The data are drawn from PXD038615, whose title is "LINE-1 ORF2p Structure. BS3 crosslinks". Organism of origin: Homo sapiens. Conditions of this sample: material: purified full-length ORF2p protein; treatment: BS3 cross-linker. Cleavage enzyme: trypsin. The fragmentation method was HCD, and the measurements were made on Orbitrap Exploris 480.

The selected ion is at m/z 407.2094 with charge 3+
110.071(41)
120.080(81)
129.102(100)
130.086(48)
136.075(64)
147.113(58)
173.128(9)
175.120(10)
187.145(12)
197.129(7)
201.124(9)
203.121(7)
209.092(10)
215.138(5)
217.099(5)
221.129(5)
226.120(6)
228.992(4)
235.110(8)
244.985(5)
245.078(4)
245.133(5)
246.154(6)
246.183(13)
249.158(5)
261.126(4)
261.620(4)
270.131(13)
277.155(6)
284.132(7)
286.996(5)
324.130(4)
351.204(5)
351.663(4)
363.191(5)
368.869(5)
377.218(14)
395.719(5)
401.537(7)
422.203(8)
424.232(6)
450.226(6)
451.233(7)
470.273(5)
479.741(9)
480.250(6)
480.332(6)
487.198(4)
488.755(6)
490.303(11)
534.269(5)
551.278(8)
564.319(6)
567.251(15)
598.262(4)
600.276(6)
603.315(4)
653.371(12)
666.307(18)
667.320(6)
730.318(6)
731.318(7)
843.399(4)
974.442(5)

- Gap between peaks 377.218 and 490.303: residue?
  A difference of 113.085 is observed; it matches leucine or isoleucine (L/I), residue mass 113.084.

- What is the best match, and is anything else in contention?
  * DKEGHYIMVK (0.99)

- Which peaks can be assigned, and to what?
  imm. H (110.071), y1-H2O (129.102), y1-NH3 (130.086), imm. Y (136.075), y1 (147.113), b2-H2O (226.120), int(IM) (245.133), y2 (246.183), int(YI-CO) (249.158), int(YI) (277.155), b5++ (284.132), int(EGH) (324.130), y9+++ (368.869), y3 (377.218), y6++ (395.719), precursor-NH3+++ (401.537), b7++ (422.203), y7++ (424.232), y8-H2O++ (479.741), int(EGHY) (487.198), y8++ (488.755), y4 (490.303), b5 (567.251), y5 (653.371), b6 (730.318), b7 (843.399), b8 (974.442)